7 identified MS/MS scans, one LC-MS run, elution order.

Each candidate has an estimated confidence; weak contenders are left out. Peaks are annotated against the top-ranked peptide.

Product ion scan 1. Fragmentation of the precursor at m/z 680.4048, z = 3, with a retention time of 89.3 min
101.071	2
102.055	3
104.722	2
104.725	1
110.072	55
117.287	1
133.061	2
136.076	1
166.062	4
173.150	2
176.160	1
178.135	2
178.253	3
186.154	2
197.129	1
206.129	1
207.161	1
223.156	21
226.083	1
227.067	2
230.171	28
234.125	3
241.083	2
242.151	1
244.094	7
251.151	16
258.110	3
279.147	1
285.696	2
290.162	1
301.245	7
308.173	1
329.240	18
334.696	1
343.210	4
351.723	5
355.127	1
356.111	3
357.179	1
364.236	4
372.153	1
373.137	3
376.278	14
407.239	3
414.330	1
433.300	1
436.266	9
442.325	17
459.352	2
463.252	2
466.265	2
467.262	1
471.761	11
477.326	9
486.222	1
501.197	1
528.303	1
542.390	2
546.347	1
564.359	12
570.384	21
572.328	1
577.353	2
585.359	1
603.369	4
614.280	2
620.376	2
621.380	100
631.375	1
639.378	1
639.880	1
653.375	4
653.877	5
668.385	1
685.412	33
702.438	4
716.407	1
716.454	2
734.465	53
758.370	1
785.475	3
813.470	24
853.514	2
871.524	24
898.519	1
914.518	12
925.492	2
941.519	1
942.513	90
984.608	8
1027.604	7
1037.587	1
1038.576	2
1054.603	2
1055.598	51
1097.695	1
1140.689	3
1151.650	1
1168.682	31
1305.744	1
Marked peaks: y1 = 376.278 | y2 = 477.326 | y3 = 564.359 | y4 = 621.380 | y5 = 734.465 | y6 = 871.524 | y6^2 = 436.266 | y7 = 984.608 | y8 = 1097.695 | b1 = 329.240 | b2 = 442.325 | b3 = 570.384 | b4 = 685.412 | b5 = 813.470 | b6 = 942.513 | b7 = 1055.598 | b8 = 1168.682 | b9 = 1305.744 | b9^2 = 653.375 | y3-H2O = 546.347 | y4-H2O = 603.369 | y5-H2O = 716.454 | y6-H2O = 853.514 | b4-NH3 = 668.385 | b6-NH3 = 925.492 | b7-H2O = 1037.587 | b7-NH3 = 1038.576 | b8-NH3 = 1151.650 | a1 = 301.245 | a2 = 414.330 | a3 = 542.390 | a5 = 785.475 | a6 = 914.518 | a7 = 1027.604 | a8 = 1140.689 | int IH-CO = 223.156 | int LQ = 242.151 | int QD = 244.094 | int IH = 251.151 | int QE = 258.110 | int HIG = 308.173 | int DQE-H2O = 355.127 | int LQD = 357.179 | int IIH = 364.236 | int QDQ = 372.153 | int DQE = 373.137 | int DQEI = 486.222 | int QDQE = 501.197 | imm Q = 101.071 | imm E = 102.055 | imm H = 110.072 | tag ion = 230.171 | b9^2 M+1 = 653.877
Top hit: [+229.1629]-VLQDQEIIHIGSTK[+229.1629] (99%)
Theoretical neutral mass: 2038.1828 Da | Error: +4.8 ppm | Neutral mass: 2038.193 Da | Order taken from the database: none

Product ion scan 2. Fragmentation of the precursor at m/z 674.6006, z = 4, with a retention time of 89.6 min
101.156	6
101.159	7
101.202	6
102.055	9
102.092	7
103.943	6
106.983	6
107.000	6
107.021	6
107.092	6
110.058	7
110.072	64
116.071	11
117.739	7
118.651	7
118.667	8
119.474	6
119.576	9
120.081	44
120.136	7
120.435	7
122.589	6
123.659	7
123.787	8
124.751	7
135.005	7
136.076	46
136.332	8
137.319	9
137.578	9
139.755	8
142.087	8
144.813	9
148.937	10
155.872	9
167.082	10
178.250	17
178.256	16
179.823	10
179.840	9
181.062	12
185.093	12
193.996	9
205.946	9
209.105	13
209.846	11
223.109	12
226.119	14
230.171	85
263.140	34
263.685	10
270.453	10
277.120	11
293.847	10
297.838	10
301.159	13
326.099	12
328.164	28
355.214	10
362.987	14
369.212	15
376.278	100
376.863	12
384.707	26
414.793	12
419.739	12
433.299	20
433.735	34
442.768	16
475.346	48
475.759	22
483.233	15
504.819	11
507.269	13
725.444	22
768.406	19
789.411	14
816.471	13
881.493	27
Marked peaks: y1 = 376.278 | y2 = 475.346 | y4 = 725.444 | b3^2 = 328.164 | b4 = 768.406 | b4^2 = 384.707 | b5 = 881.493 | int GAP = 226.119 | imm E = 102.055 | imm H = 110.072 | imm Y = 136.076 | tag ion = 230.171
Top hit: [+229.1629]-HC[+57.0215]QLIC[+57.0215]IEEGAPSVM[+15.9949]SYVK[+229.1629] (90%)
Theoretical neutral mass: 2694.3585 Da | Error: +5.5 ppm | Neutral mass: 2694.373 Da | Order taken from the database: H1-Q3, C6-M15, S16-Y17

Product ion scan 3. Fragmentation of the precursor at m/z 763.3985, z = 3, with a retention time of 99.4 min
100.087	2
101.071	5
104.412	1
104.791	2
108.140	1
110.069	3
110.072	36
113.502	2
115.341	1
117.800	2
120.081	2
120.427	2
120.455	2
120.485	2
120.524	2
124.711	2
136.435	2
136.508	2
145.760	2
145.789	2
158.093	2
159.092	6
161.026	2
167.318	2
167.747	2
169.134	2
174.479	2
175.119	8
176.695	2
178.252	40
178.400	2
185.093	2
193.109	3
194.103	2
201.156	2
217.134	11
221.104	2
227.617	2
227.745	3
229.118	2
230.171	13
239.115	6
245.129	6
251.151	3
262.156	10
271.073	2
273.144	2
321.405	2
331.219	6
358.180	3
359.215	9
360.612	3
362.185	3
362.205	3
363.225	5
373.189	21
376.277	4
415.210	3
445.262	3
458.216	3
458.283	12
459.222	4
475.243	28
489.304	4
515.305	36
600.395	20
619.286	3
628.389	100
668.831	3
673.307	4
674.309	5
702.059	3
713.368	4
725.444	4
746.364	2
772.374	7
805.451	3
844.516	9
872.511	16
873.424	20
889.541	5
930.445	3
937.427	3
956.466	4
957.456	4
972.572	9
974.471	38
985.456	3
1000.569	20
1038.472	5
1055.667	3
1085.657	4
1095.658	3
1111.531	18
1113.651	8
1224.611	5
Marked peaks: y1 = 175.119 | y3 = 475.243 | y7 = 937.427 | y8 = 1038.472 | b1 = 359.215 | b2 = 458.283 | b3 = 515.305 | b4 = 628.389 | b5 = 725.444 | b6 = 872.511 | b7 = 1000.569 | b8 = 1113.651 | y1-NH3 = 158.093 | y3-NH3 = 458.216 | y5-CH4SO = 673.307 | y6-CH4SO = 772.374 | y7-CH4SO = 873.424 | y8-CH4SO = 974.471 | y9-CH4SO = 1111.531 | y10-CH4SO = 1224.611 | a1 = 331.219 | a4 = 600.395 | a6 = 844.516 | a7 = 972.572 | a8 = 1085.657 | int PF-CO = 217.134 | int HT-H2O = 221.104 | int HT = 239.115 | int PF = 245.129 | int IH = 251.151 | int PFQ = 373.189 | imm Q = 101.071 | imm H = 110.072 | imm F = 120.081 | imm W = 159.092 | tag ion = 230.171
Top hit: [+229.1629]-EVGLPFQIHTTVM[+15.9949]DWNR (99%)
Theoretical neutral mass: 2287.1622 Da | Error: +5.0 ppm | Neutral mass: 2287.174 Da | Order taken from the database: T11-D14, W15-N16

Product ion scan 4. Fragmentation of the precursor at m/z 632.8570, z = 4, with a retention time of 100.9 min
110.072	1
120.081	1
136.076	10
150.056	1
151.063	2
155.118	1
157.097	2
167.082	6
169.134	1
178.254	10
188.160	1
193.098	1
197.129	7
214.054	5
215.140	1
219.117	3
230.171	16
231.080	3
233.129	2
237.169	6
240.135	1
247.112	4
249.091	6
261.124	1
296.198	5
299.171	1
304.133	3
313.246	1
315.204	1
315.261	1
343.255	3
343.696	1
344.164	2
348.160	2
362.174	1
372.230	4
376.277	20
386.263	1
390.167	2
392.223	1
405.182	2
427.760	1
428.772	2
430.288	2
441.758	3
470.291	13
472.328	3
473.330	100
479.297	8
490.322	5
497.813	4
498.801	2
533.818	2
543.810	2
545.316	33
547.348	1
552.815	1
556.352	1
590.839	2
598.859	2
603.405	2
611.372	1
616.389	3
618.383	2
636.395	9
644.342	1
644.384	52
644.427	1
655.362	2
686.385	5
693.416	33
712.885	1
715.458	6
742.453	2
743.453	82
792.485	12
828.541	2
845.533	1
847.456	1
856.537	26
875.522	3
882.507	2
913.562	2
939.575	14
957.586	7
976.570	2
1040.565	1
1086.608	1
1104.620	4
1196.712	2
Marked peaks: y1 = 376.277 | y2 = 490.322 | y3 = 603.405 | y5 = 845.533 | b4 = 686.385 | b4^2 = 343.696 | b5^2 = 392.223 | b6 = 882.507 | b6^2 = 441.758 | b8^2 = 533.818 | b9^2 = 590.839 | b10^2 = 655.362 | b3-H2O^2 = 299.171 | imm H = 110.072 | imm F = 120.081 | imm Y = 136.076 | tag ion = 230.171
Top hit: [+229.1629]-FHTAPVLANENPYELLNK[+229.1629] (90%)
Theoretical neutral mass: 2527.3841 Da | Error: +5.9 ppm | Neutral mass: 2527.399 Da | Order taken from the database: F1-A4, L7-A8, N11-Y13, E14-L15
Further peaks fit a co-eluting peptide: [+229.1629]-LSDVVITM[+15.9949]VGYPK[+229.1629], 3+, precursor 632.71. Ions: b2 = 430.288 | y2 = 473.330 | b3 = 545.316 | y3 = 636.395 | b4 = 644.384 | y4 = 693.416 | b5 = 743.453 | y5 = 792.485 | b6 = 856.537 | b7 = 957.586 | y7 = 1040.565 | b8 = 1104.620

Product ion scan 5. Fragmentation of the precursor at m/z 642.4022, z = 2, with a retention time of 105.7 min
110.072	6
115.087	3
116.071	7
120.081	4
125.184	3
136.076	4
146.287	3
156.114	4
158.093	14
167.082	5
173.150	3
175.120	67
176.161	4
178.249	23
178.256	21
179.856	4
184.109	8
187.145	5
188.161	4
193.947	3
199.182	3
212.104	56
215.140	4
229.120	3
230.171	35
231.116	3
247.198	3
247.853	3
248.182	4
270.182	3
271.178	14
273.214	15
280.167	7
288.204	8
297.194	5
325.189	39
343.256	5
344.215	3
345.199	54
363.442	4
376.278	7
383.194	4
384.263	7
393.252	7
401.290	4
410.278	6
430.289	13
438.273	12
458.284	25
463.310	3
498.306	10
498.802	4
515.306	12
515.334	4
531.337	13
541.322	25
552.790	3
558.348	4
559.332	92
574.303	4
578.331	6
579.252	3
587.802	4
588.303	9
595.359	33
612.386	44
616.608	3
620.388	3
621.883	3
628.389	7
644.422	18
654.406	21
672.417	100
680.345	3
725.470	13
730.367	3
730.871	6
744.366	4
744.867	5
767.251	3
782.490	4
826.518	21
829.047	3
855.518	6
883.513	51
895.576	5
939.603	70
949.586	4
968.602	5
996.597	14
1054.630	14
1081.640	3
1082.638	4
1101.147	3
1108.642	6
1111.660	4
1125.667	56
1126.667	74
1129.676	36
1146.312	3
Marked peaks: y1 = 175.120 | y2 = 288.204 | y3 = 401.290 | y4 = 515.334 | y5 = 612.386 | y6 = 725.470 | y7 = 826.518 | y8 = 939.603 | b1 = 345.199 | b2 = 458.284 | b3 = 559.332 | b4 = 672.417 | b6 = 883.513 | b7 = 996.597 | y1-NH3 = 158.093 | y2-NH3 = 271.178 | y3-NH3 = 384.263 | y4-NH3 = 498.306 | y5-NH3 = 595.359 | b3-H2O = 541.322 | b4-H2O = 654.406 | a2 = 430.289 | a3 = 531.337 | a4 = 644.422 | a6 = 855.518 | a7 = 968.602 | int PN-CO = 184.109 | int LT-CO = 187.145 | int PN = 212.104 | int LT = 215.140 | int IPN = 325.189 | int IPNL = 438.273 | tag ion = 230.171
Top hit: [+229.1629]-DLTIPNLLR (99%)
Theoretical neutral mass: 1282.7812 Da | Error: +6.7 ppm | Neutral mass: 1282.790 Da | Order taken from the database: none

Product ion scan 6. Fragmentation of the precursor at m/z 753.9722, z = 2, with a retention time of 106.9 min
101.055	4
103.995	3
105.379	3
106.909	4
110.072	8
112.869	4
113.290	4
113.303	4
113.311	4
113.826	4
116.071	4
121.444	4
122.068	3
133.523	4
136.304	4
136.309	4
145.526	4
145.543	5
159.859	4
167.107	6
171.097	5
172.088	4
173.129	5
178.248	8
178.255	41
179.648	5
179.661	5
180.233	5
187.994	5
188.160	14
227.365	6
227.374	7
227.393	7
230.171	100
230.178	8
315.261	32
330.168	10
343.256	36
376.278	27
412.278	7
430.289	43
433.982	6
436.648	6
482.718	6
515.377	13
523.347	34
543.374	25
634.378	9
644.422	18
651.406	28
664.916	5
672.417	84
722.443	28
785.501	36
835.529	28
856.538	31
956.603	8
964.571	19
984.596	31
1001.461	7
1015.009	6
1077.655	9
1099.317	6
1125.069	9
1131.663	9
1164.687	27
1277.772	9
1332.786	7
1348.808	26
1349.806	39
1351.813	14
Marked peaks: y1 = 376.278 | y2 = 523.347 | y3 = 651.406 | y4 = 722.443 | y5 = 835.529 | y6 = 964.571 | y7 = 1077.655 | y8 = 1164.687 | b1 = 343.256 | b2 = 430.289 | b3 = 543.374 | b4 = 672.417 | b5 = 785.501 | b6 = 856.538 | b7 = 984.596 | b8 = 1131.663 | y3-NH3 = 634.378 | b2-H2O = 412.278 | a1 = 315.261 | a3 = 515.377 | a4 = 644.422 | a7 = 956.603 | int SLE = 330.168 | tag ion = 230.171
Top hit: [+229.1629]-LSLEIAQFK[+229.1629] (99%)
Theoretical neutral mass: 1505.9223 Da | Error: +5.0 ppm | Neutral mass: 1505.930 Da | Order taken from the database: none

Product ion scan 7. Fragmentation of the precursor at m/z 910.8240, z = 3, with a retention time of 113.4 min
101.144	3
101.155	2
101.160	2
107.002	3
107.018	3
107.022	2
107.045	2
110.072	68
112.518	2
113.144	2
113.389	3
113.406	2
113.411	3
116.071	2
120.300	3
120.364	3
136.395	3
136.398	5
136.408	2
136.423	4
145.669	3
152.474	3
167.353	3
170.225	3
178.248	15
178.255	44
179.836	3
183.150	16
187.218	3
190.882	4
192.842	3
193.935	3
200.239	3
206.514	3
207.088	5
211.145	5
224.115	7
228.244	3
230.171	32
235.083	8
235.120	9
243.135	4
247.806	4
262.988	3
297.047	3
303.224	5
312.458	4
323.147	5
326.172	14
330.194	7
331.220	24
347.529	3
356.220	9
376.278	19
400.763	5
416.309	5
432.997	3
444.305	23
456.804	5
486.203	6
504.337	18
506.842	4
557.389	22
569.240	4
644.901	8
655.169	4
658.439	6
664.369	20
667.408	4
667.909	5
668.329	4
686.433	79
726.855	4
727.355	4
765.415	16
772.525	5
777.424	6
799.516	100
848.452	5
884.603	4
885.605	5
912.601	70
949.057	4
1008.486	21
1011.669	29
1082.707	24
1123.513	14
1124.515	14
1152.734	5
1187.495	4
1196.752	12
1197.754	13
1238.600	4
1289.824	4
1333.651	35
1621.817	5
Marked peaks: y1 = 376.278 | y2 = 504.337 | y3 = 664.369 | y4 = 765.415 | b1 = 331.220 | b2 = 444.305 | b3 = 557.389 | b4 = 686.433 | b5 = 799.516 | b6 = 912.601 | b7 = 1011.669 | b8 = 1082.707 | b9 = 1196.752 | b10^2 = 667.408 | y5-CH4SO = 848.452 | y6-CH4SO = 1008.486 | y7-CH4SO = 1123.513 | y9-CH4SO = 1333.651 | a1 = 303.224 | a2 = 416.309 | a4 = 658.439 | a6 = 884.603 | int PL-CO = 183.150 | int PL = 211.145 | int HP = 235.120 | int LE = 243.135 | int ANH = 323.147 | int PLD = 326.172 | int ILE = 356.220 | int PLDC[+57.0215] = 486.203 | imm H = 110.072 | tag ion = 230.171 | b10^2 M+1 = 667.909 | y7-CH4SO M+1 = 1124.515 | b9 M+1 = 1197.754
Top hit: [+229.1629]-TILELLVANHPLDC[+57.0215]M[+15.9949]TC[+57.0215]QK[+229.1629] (99%)
Theoretical neutral mass: 2729.4320 Da | Error: +6.6 ppm | Neutral mass: 2729.450 Da | Order taken from the database: P11-M15

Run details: The sample was prepared from Desulfitobacterium hafniense DCB-2. The sample: strain: DCB-2; material: cells; extract: OFF-Gel peptide fraction; fraction: 05. Digested with trypsin. The instrument in this experiment was Orbitrap Fusion Lumos; ions were fragmented by HCD.